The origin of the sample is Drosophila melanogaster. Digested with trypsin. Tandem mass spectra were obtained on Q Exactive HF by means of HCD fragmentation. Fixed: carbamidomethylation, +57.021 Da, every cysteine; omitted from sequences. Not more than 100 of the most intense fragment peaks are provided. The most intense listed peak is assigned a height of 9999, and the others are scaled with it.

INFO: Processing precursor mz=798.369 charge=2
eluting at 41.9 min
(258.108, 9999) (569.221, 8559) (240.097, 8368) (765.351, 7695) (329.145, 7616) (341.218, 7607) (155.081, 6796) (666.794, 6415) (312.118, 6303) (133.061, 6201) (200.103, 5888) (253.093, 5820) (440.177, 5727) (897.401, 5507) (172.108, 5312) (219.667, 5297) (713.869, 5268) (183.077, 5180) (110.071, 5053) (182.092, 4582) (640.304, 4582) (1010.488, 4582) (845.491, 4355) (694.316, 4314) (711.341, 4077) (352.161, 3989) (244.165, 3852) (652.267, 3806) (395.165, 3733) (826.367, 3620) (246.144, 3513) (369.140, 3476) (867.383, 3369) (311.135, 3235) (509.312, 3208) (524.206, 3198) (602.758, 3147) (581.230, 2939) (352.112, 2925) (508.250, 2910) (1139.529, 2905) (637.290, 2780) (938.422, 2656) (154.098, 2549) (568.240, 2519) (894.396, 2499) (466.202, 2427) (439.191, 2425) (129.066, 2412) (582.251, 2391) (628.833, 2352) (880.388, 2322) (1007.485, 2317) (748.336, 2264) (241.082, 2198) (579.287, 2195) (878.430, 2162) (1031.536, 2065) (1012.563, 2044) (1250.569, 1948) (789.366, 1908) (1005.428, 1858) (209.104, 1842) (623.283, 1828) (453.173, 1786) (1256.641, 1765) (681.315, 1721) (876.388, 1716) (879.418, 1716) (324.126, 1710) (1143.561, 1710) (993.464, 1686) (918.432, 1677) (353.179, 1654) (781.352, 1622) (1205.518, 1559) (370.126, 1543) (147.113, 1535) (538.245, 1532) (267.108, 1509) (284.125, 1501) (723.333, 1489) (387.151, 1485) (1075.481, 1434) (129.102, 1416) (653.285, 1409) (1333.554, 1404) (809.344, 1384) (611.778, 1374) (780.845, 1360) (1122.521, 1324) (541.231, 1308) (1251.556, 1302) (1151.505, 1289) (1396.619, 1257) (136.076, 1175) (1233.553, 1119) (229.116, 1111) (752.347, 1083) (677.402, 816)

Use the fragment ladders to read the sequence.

The precursor, m/z 798.369 with charge state 2+, has neutral mass 1594.723 Da.

y-ion ladder, read starting at the C-terminus, from H2O plus a proton (19.018):
y1 133.061: +114.043 = N
y2 246.144: +113.083 = L/I
y(n) 640.304: +394.160 = residues not identified by this step
y(n) 711.341: +71.037 = A
y(n) 826.367: +115.026 = D
y(n) 897.401: +71.034 = A
y(n) 1010.488: +113.087 = L/I
y(n) 1139.529: +129.041 = E
y(n) 1396.619: +257.090 = a gap, perhaps C(+57.02) + P, or E + Q
Beyond the last y ion, up to the whole peptide (MH+): 199.11 = a gap, perhaps A + Q

In the b series, reading runs from the N-terminus and begins at a proton (1.007):
b2 200.103: +199.096 = a gap, perhaps A + Q
b3 329.145: +129.042 = E

Given the precursor mass, the b ion at 329.145 and the y ion at 1139.529 break bonds that are 128.06 apart: Q

Together the steps give <gap 199.096>EQELADA<gap 394.160>LN, with each open stretch written as its mass. Each L may be isoleucine.

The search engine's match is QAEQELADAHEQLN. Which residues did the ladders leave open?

Gap 199.096 -> QA (199.096)
Gap 394.160 -> HEQ (394.160)
The peptide's calculated mass is 1594.722 Da.

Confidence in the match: confident
Annotation: y(1) at 133.06 | y(2) at 246.14 | y(5) at 640.30 | y(6) at 711.34 | y(7) at 826.37 | y(8) at 897.40 | y(9) at 1010.49 | y(10) at 1139.53 | y(12) at 1396.62 | b(2) at 200.10 | b(3) at 329.15 | y(2)-NH3 at 229.12 | y(5)-NH3 at 623.28 | y(6)-NH3 at 694.32 | y(7)-NH3 at 809.34 | y(9)-NH3 at 993.46 | y(11)-NH3 at 1250.57 | b(2)-H2O at 182.09 | b(2)-NH3 at 183.08 | b(3)-H2O at 311.14 | b(3)-NH3 at 312.12 | b(4)-H2O at 439.19 | b(4)-NH3 at 440.18 | b(5)-H2O at 568.24 | b(5)-NH3 at 569.22 | b(6)-H2O at 681.32 | b(8)-H2O at 867.38 | b(9)-H2O at 938.42 | b(10)-H2O at 1075.48 | b(10)-H2O²⁺ at 538.25 | b(11)-H2O²⁺ at 602.76 | b(12)-NH3 at 1333.55 | b(12)-H2O²⁺ at 666.79 | b(13)-H2O²⁺ at 723.33 | a(2) at 172.11 | prec-H2O²⁺ at 789.37 | AH internal at 209.10 | EQ-H2O internal at 240.10 | EQ internal at 258.11 | HE internal at 267.11 | EQE-H2O internal at 369.14 | EQE internal at 387.15 | HEQ internal at 395.17 | DAHE internal at 453.17 | AHEQ internal at 466.20 | HEQL internal at 508.25 | Imm-H at 110.07